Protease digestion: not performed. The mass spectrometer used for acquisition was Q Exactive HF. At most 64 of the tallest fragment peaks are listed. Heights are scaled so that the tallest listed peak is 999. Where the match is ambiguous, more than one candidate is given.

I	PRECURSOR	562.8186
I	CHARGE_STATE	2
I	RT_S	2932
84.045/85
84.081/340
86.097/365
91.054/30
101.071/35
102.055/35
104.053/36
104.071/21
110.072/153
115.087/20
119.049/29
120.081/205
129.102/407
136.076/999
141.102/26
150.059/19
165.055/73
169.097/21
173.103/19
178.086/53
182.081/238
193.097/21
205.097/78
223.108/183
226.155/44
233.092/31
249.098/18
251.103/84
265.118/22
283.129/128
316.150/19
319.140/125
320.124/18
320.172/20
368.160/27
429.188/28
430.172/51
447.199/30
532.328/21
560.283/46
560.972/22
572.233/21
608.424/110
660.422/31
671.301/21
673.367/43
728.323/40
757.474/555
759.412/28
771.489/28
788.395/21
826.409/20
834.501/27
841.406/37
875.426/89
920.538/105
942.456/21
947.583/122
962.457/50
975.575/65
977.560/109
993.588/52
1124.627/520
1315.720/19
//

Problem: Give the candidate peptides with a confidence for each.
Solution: FGYPKRLIM
Estimated probability: 0.99
Alternatives: none close

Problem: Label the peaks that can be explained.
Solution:
immonium K-NH3: 84.081
immonium L/I: 86.097
immonium M: 104.053
immonium F: 120.081
immonium Y: 136.076
y(1): 150.059
b(2): 205.097
internal-PK: 226.155
b(3): 368.160
b(4)-H2O: 447.199
y(4): 532.328
internal-PKRLI: 608.424
y(5): 660.422
y(6): 757.474
y(7): 920.538
a(8): 947.583
b(8): 975.575
y(8): 977.560
precursor: 1124.627
Probable co-eluting peptide: YSSDLIQHY [z=2] - y(1) 182.081, b(2) 251.103, y(2) 319.140, y(4) 560.283, y(5) 673.367, y(6) 788.395, y(7) 875.426, y(8) 962.457